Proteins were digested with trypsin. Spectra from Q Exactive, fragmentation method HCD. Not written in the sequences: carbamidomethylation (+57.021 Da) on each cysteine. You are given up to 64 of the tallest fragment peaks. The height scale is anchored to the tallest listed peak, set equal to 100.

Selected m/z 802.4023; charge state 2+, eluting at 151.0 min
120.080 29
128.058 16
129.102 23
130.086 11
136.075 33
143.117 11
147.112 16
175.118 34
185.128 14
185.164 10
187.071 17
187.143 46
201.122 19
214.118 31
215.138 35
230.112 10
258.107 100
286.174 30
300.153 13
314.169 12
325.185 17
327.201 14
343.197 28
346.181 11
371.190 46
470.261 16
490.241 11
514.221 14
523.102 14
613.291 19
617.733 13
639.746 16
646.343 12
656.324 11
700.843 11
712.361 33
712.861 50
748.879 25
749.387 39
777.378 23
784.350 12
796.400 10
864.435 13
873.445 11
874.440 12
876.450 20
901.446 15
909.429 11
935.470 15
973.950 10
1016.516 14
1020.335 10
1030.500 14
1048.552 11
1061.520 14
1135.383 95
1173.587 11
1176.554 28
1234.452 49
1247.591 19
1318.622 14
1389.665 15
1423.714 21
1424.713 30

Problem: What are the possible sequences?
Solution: {"TLAAADNAVMLEDAAK": 0.99}

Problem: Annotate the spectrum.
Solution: 129.102 is y1-H2O, 130.086 is y1-NH3, 147.112 is y1, 187.143 is a2, 201.122 is y2-NH3, 214.118 is internal AAA, 215.138 is b2, 258.107 is internal AAD, 286.174 is b3, 327.201 is internal LAAA, 646.343 is y6, 777.378 is y7, 876.450 is y8, 1061.520 is y10, 1176.554 is y11, 1247.591 is y12, 1318.622 is y13, 1389.665 is y14

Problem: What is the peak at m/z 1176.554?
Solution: That's y11 at m/z 1176.554, in other words the last 11 residues (DNAVMLEDAAK), charge 1+.

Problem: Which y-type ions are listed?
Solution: y1, y6, y7, y8, y10, y11, y12, y13 and y14.